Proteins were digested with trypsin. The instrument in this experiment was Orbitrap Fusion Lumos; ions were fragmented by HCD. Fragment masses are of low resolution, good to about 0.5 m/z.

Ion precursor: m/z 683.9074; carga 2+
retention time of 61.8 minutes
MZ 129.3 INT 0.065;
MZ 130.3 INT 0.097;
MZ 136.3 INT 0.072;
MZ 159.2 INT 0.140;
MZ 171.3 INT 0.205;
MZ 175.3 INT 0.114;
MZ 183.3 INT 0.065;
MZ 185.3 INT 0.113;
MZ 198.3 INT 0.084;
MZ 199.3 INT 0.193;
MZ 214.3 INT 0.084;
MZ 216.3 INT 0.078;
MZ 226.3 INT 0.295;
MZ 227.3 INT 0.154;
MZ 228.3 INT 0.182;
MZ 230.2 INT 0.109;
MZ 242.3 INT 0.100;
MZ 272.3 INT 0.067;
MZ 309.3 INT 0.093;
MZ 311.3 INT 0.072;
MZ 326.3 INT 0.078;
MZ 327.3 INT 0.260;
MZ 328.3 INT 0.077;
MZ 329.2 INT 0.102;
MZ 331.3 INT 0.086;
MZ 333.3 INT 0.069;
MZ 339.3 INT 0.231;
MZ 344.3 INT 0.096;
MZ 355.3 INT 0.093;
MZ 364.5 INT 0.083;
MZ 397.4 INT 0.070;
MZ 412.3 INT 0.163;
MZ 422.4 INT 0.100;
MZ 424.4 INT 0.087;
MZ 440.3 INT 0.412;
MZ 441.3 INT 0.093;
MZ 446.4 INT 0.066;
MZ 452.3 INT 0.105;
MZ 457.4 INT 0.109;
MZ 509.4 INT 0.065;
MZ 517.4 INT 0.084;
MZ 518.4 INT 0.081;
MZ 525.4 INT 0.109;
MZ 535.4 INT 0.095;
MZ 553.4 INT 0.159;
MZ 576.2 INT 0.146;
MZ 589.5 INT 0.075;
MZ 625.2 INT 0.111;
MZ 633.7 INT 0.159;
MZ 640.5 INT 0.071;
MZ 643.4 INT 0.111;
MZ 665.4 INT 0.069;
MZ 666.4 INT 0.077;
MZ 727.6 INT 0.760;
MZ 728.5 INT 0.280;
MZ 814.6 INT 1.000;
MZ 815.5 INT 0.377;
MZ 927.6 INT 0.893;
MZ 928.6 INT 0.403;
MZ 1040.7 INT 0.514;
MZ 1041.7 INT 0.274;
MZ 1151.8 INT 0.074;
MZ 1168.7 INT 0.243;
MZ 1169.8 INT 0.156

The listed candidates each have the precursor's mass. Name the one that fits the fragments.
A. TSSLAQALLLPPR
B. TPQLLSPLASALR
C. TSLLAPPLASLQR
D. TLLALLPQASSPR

B, namely TPQLLSPLASALR. Matched b and y ions per candidate: 4 for A, 15 for B, 5 for C and 7 for D.

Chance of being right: 0.99
Matched peaks: 814.6 = y8 | 927.6 = y9 | 727.6 = y7 | 1040.7 = y10 | 440.3 = b4 | 928.6 = y9 M+1 | 815.5 = y8 M+1 | 728.5 = y7 M+1 | 1041.7 = y10 M+1 | 327.3 = b3 | 1168.7 = y11 | 171.3 = a2 | 199.3 = b2 | 412.3 = a4 | 553.4 = b5 | 633.7 = y12²⁺ | 1169.8 = y11 M+1 | 175.3 = y1 | 525.4 = a5 | 422.4 = b4-H2O | 535.4 = b5-H2O | 441.3 = b4 M+1 | 309.3 = b3-H2O | 517.4 = y5 | 364.5 = y7²⁺ | 1151.8 = y11-NH3 | 640.5 = b6 | 446.4 = y4